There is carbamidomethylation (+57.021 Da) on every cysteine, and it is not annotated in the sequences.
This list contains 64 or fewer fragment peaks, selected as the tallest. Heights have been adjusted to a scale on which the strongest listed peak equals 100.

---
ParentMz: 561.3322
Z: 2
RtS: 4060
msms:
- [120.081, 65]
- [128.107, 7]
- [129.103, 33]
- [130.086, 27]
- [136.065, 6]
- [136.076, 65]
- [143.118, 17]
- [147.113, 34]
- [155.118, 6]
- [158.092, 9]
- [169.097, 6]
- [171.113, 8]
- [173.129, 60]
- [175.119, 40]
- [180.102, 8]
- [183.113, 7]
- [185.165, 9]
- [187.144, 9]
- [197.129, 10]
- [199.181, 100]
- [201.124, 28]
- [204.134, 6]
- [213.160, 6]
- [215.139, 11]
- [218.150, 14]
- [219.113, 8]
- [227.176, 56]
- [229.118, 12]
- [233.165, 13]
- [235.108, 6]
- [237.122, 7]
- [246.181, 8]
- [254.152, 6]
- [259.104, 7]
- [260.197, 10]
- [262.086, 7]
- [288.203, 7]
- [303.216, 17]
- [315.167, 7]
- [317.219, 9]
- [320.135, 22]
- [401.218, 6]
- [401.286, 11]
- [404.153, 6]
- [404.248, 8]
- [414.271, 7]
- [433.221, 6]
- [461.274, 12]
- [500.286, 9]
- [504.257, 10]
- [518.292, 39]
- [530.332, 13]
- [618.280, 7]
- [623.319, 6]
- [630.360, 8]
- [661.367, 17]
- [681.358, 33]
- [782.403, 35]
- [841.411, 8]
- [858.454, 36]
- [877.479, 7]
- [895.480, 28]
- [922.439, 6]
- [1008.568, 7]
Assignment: ILLTYGGGSIK [99%]
Mods: none | Matched intensity: 57% | Cleavages seen: 9 of 10 | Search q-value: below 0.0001 | Species: Proteus mirabilis | Observed mass: 1120.650 Da
What each peak is: 199.181 = a_2 | 136.076 = immonium Y | 173.129 = int. SI-CO | 227.176 = b_2 | 518.292 = y_6 | 782.403 = y_8 | 147.113 = y_1 | 681.358 = y_7 | 129.103 = y_1-H2O | 201.124 = int. SI | 895.480 = y_9 | 130.086 = y_1-NH3 | 461.274 = y_5 | 215.139 = int. LT | 260.197 = y_2 | 197.129 = int. LT-H2O | 187.144 = int. LT-CO | 500.286 = y_6-H2O | 404.248 = y_4 | 183.113 = int. SI-H2O | 1008.568 = y_10 | 315.167 = int. GGSI | 877.479 = y_9-H2O | 259.104 = int. GGGS

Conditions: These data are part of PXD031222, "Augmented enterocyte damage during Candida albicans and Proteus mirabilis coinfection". The study's record names Candida albicans and Proteus mirabilis HI4320. Experimental condition: strain: HI4320; medium: KBM cell culture medium; treatment: none (unconditioned medium); time: 5 h. The protease used was trypsin. Analysis was carried out on Q Exactive HF.